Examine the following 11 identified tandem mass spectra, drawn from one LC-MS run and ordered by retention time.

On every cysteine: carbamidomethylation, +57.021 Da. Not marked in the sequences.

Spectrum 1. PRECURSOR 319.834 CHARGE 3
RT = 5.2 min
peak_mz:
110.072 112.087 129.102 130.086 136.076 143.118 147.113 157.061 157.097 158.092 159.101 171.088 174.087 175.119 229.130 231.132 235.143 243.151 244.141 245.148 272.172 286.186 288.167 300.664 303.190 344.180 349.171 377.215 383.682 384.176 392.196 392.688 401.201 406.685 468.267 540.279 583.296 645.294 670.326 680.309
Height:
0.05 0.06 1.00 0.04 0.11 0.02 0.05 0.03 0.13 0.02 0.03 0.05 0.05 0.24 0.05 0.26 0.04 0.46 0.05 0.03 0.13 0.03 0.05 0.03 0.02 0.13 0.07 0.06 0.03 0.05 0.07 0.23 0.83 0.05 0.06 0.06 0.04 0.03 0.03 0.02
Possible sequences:
1) GVNSDGRPR - 0.99
Residues whose order the peaks leave open: G1-V2, G6-R7
Fragment matches: 112.087 (immonium R-NH3), 129.102 (a(2)), 157.097 (b(2)), 158.092 (y(1)-NH3), 175.119 (y(1)), 243.151 (y(4)++), 272.172 (y(2)), 300.664 (y(5)++), 344.180 (y(6)++), 392.688 (y(7)-NH3++), 401.201 (y(7)++), 468.267 (y(4)-NH3), 583.296 (y(5)-NH3), 670.326 (y(6)-NH3)

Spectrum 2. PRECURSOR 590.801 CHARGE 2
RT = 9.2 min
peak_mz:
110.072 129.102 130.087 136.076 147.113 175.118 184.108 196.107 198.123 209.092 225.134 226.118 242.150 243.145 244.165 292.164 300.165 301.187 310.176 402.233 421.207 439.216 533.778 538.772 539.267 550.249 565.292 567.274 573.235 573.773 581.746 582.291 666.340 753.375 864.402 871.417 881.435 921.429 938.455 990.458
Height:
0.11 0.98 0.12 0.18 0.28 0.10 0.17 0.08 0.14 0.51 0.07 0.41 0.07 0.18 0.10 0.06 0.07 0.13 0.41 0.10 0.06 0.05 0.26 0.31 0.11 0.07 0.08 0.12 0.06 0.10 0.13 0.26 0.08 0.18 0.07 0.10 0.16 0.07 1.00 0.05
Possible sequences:
1) NKGQSVQEYK - 0.99
Residues whose order the peaks leave open: none
Fragment matches: 129.102 (y(1)-H2O), 130.087 (y(1)-NH3), 136.076 (immonium Y), 147.113 (y(1)), 225.134 (b(2)-H2O), 226.118 (b(2)-NH3), 243.145 (b(2)), 292.164 (y(2)-H2O), 300.165 (b(3)), 310.176 (y(2)), 421.207 (y(3)-H2O), 439.216 (y(3)), 533.778 (y(9)++), 550.249 (y(4)-NH3), 567.274 (y(4)), 582.291 (prec-NH3++), 666.340 (y(5)), 753.375 (y(6)), 864.402 (y(7)-NH3), 871.417 (b(8)), 881.435 (y(7)), 921.429 (y(8)-NH3), 938.455 (y(8))

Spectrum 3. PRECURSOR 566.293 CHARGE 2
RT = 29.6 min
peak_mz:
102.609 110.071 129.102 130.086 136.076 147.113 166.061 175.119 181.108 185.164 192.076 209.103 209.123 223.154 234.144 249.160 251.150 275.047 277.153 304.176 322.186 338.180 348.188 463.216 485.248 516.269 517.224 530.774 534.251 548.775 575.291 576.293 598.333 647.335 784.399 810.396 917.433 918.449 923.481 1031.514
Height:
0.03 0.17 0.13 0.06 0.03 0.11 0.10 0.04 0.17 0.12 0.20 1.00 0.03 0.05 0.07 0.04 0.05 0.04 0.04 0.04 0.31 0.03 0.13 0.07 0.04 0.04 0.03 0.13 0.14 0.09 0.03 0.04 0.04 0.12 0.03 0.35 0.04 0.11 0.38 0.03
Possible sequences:
1) AHLYLADNSK - 0.99
Residues whose order the peaks leave open: none
Fragment matches: 110.071 (immonium H), 129.102 (y(1)-H2O), 130.086 (y(1)-NH3), 136.076 (immonium Y), 147.113 (y(1)), 181.108 (a(2)), 209.103 (b(2)), 223.154 (HL-CO internal), 234.144 (y(2)), 249.160 (LY-CO internal), 251.150 (HL internal), 277.153 (LY internal), 304.176 (b(3)-H2O), 322.186 (b(3)), 348.188 (y(3)), 463.216 (y(4)), 485.248 (b(4)), 517.224 (y(5)-NH3), 530.774 (y(9)++), 534.251 (y(5)), 598.333 (b(5)), 647.335 (y(6)), 784.399 (b(7)), 810.396 (y(7)), 923.481 (y(8))

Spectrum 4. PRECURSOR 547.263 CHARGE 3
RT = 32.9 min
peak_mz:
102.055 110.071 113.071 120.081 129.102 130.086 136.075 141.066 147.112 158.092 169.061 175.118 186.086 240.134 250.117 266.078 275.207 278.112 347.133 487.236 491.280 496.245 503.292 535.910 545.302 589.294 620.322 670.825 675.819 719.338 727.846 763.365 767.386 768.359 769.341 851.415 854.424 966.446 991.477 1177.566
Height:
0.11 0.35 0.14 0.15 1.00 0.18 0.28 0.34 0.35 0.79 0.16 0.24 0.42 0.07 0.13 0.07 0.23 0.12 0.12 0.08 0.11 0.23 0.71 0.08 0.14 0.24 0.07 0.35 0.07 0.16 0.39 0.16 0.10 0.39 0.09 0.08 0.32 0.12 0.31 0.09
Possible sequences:
1) NANYSVHSFESEKK - 0.99
Residues whose order the peaks leave open: S5-V6, S11-E12
Fragment matches: 102.055 (immonium E), 110.071 (immonium H), 120.081 (immonium F), 129.102 (y(1)-H2O), 130.086 (y(1)-NH3), 136.075 (immonium Y), 147.112 (y(1)), 158.092 (a(2)), 169.061 (b(2)-NH3), 186.086 (b(2)), 250.117 (NY-CO internal), 275.207 (y(2)), 278.112 (NY internal), 487.236 (y(8)-H2O++), 491.280 (y(4)), 496.245 (y(8)++), 589.294 (y(10)++), 620.322 (y(5)), 670.825 (y(11)++), 719.338 (y(12)-NH3++), 727.846 (y(12)++), 763.365 (y(13)++), 767.386 (y(6)), 854.424 (y(7)), 991.477 (y(8))

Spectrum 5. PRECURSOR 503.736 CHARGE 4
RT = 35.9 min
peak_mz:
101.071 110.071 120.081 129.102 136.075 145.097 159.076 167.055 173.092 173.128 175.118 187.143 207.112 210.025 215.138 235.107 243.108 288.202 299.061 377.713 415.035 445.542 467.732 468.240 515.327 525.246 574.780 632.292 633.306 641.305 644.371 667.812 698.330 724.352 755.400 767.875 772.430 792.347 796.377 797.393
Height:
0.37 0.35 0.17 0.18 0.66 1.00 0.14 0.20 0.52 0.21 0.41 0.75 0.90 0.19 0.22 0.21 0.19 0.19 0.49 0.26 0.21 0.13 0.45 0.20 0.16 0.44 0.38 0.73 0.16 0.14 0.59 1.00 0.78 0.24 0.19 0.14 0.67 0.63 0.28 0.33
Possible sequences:
1) TAM[Oxidation]TGSLADVDHVGHNSQR - 0.99
Residues whose order the peaks leave open: T1-A2, M3-T4, H15-Q18
Fragment matches: 101.071 (immonium Q), 110.071 (immonium H), 145.097 (a(2)), 159.076 (TG internal), 173.092 (b(2)), 175.118 (y(1)), 445.542 (y(12)+++), 467.732 (y(8)++), 525.246 (y(9)++), 574.780 (y(10)++), 632.292 (y(11)++), 641.305 (y(5)), 667.812 (y(12)++), 698.330 (y(6)), 724.352 (y(13)++), 767.875 (y(14)++), 796.377 (y(15)++), 797.393 (y(7))

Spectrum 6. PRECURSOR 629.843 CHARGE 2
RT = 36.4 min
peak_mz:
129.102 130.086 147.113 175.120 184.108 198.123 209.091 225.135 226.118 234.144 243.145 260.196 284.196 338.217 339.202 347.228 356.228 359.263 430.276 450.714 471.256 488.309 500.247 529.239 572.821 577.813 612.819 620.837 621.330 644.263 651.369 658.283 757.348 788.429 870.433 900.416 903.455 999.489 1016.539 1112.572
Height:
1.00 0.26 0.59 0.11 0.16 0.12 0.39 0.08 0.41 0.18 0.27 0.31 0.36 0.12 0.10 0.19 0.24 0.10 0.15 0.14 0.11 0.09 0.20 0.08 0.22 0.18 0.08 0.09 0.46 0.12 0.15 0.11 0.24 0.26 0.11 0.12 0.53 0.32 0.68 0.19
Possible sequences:
1) NKLDHYEVLK - 0.99
Residues whose order the peaks leave open: none
Fragment matches: 129.102 (y(1)-H2O), 130.086 (y(1)-NH3), 147.113 (y(1)), 225.135 (b(2)-H2O), 226.118 (b(2)-NH3), 243.145 (b(2)), 260.196 (y(2)), 338.217 (b(3)-H2O), 339.202 (b(3)-NH3), 356.228 (b(3)), 359.263 (y(3)), 450.714 (b(7)++), 471.256 (b(4)), 488.309 (y(4)), 500.247 (b(8)++), 529.239 (LDHY internal), 572.821 (y(9)++), 620.837 (prec-H2O++), 621.330 (prec-NH3++), 651.369 (y(5)), 788.429 (y(6)), 900.416 (b(7)), 903.455 (y(7)), 999.489 (b(8)), 1016.539 (y(8)), 1112.572 (b(9))

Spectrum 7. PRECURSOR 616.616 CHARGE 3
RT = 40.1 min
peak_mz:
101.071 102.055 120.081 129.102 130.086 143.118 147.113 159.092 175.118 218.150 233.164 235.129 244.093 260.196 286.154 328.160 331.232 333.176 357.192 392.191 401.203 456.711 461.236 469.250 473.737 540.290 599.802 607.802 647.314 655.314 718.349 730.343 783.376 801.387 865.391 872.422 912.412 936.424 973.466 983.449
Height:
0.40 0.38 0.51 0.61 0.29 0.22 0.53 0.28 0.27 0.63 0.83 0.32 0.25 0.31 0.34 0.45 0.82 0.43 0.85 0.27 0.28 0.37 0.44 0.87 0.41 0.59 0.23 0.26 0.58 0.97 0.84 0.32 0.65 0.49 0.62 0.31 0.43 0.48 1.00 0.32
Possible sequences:
1) RSPQADQEAM[Oxidation]AWQDAK - 0.99
Residues whose order the peaks leave open: R1-Q4
Fragment matches: 101.071 (immonium Q), 102.055 (immonium E), 129.102 (y(1)-H2O), 130.086 (y(1)-NH3), 147.113 (y(1)), 159.092 (immonium W), 218.150 (y(2)), 235.129 (b(4)++), 244.093 (DQ internal), 328.160 (b(6)++), 333.176 (y(3)), 392.191 (b(7)++), 456.711 (b(8)++), 461.236 (y(4)), 469.250 (b(4)), 540.290 (b(5)), 647.314 (y(5)), 655.314 (b(6)), 718.349 (y(6)), 783.376 (b(7)), 801.387 (y(7)-CH4SO), 865.391 (y(7)), 872.422 (y(8)-CH4SO), 912.412 (b(8)), 936.424 (y(8)), 983.449 (b(9))

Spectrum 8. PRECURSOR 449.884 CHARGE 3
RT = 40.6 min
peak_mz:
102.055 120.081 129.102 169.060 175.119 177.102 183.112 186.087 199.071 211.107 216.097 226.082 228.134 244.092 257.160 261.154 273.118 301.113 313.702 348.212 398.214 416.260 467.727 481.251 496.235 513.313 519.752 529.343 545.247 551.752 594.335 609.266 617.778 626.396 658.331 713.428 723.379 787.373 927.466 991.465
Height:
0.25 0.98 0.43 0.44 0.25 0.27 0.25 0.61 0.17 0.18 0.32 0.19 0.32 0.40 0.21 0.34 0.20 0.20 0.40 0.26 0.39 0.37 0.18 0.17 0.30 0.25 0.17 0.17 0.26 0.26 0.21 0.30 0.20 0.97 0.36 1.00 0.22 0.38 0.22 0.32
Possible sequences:
1) INEGFELM[Oxidation]HGGK - 0.99
Residues whose order the peaks leave open: G10-K12
Fragment matches: 102.055 (immonium E), 120.081 (immonium F), 129.102 (y(1)-H2O), 211.107 (b(2)-NH3), 228.134 (b(2)), 261.154 (y(3)), 301.113 (NEG internal), 398.214 (y(4)), 467.727 (y(8)++), 481.251 (y(5)-CH4SO), 496.235 (y(9)++), 545.247 (y(5)), 551.752 (y(10)-H2O++), 594.335 (y(6)-CH4SO), 609.266 (y(11)-NH3++), 617.778 (y(11)++), 658.331 (y(6)), 723.379 (y(7)-CH4SO), 787.373 (y(7)), 927.466 (y(9)-CH4SO), 991.465 (y(9))

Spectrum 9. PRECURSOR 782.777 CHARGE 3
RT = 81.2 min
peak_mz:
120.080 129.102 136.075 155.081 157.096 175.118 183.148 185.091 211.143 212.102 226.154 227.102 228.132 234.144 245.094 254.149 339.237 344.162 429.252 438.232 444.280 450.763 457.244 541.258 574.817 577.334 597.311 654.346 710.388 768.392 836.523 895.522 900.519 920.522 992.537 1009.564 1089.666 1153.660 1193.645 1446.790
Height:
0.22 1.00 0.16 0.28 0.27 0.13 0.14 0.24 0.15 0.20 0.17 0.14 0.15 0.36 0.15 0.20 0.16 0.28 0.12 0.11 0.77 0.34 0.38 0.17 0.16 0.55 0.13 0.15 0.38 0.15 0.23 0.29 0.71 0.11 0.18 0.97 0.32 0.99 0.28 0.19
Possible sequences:
1) KLPNTEVLNPSPGVPM[Oxidation]VIPIKS - 0.90
Residues whose order the peaks leave open: K1-P3, N4-L8, P10-S11, P12-V14, P15-I18, P19-I20, K21-S22
Fragment matches: 129.102 (GV-CO internal), 155.081 (PG internal), 157.096 (GV internal), 183.148 (LP-CO internal), 185.091 (PS internal), 211.143 (LP internal), 212.102 (PN internal), 228.132 (LN internal), 234.144 (y(2)), 245.094 (PM[Oxidation] internal), 254.149 (PGV internal), 339.237 (b(3)), 344.162 (VPM[Oxidation] internal), 438.232 (PSPGV internal), 444.280 (y(4)), 450.763 (y(8)++), 457.244 (PM[Oxidation]VI internal), 541.258 (PNTEV internal), 577.334 (y(11)++), 654.346 (PNTEVL internal), 836.523 (y(8)-CH4SO), 895.522 (b(8)), 900.519 (y(8)), 992.537 (b(9)-NH3), 1009.564 (b(9)), 1089.666 (y(11)-CH4SO), 1153.660 (y(11)), 1193.645 (b(11)), 1446.790 (b(14))

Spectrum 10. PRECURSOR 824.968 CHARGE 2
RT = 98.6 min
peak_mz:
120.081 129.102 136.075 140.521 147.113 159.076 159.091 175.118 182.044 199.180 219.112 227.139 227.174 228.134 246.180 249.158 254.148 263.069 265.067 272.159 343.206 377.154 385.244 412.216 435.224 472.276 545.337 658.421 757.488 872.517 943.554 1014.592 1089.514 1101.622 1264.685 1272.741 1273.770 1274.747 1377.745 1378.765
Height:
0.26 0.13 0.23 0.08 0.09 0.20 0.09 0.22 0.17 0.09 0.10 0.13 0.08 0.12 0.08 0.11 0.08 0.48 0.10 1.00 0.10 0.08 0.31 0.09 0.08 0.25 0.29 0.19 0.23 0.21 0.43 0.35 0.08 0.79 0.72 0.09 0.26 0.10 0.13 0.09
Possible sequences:
1) SALLYSAADVLGSLIR - 0.99
Residues whose order the peaks leave open: S1-A2, G12-I15
Fragment matches: 136.075 (immonium Y), 159.076 (b(2)), 175.118 (y(1)), 199.180 (LL-CO internal), 227.174 (LL internal), 254.148 (b(3)-H2O), 272.159 (b(3)), 385.244 (b(4)), 435.224 (LYSA internal), 472.276 (y(9)++), 545.337 (y(5)), 658.421 (y(6)), 757.488 (y(7)), 872.517 (y(8)), 943.554 (y(9)), 1014.592 (y(10)), 1101.622 (y(11)), 1264.685 (y(12))

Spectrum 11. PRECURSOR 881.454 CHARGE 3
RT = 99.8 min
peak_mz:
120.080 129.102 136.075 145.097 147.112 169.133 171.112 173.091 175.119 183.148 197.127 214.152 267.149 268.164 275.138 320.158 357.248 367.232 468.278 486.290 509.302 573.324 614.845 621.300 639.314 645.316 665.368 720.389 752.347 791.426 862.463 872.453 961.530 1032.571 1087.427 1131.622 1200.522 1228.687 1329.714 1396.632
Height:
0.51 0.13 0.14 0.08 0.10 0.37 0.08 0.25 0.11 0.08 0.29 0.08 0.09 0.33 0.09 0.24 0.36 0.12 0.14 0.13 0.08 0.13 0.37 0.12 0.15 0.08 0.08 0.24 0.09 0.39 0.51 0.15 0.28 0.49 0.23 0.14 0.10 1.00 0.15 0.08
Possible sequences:
1) TAFFTAMSDDLLTPVAVAAFSEPLK - 0.99
Residues whose order the peaks leave open: T1-A2, F4-A6, M7-D10, P23-L24
Fragment matches: 120.080 (immonium F), 129.102 (y(1)-H2O), 145.097 (a(2)), 147.112 (y(1)), 169.133 (PV-CO internal), 171.112 (VA internal), 173.091 (b(2)), 197.127 (PV internal), 268.164 (PVA internal), 320.158 (b(3)), 357.248 (y(3)), 367.232 (PVAV internal), 468.278 (y(4)-H2O), 486.290 (y(4)), 509.302 (PVAVAA internal), 573.324 (y(5)), 614.845 (y(12)++), 621.300 (b(6)-H2O), 639.314 (b(6)), 665.368 (y(13)++), 720.389 (y(6)), 752.347 (b(7)-H2O), 791.426 (y(7)), 862.463 (y(8)), 961.530 (y(9)), 1032.571 (y(10)), 1087.427 (b(10)), 1131.622 (y(11)), 1200.522 (b(11)), 1228.687 (y(12)), 1396.632 (b(13)-H2O)

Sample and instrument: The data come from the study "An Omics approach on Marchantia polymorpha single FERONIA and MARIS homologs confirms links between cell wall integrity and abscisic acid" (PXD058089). The sample was taken from Marchantia polymorpha. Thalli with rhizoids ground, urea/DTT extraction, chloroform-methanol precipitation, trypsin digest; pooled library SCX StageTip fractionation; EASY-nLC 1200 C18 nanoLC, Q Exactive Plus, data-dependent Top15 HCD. Sample conditions: run type: fraction series; material: thallus with rhizoids; pooled conditions: Tak-1, Tak-2, Mpfer-1, Mpmri-1; extract: strong cation exchange fractionation; fraction: SCX fraction 8. Protease: trypsin. Instrument: Q Exactive Plus (fragmentation by HCD).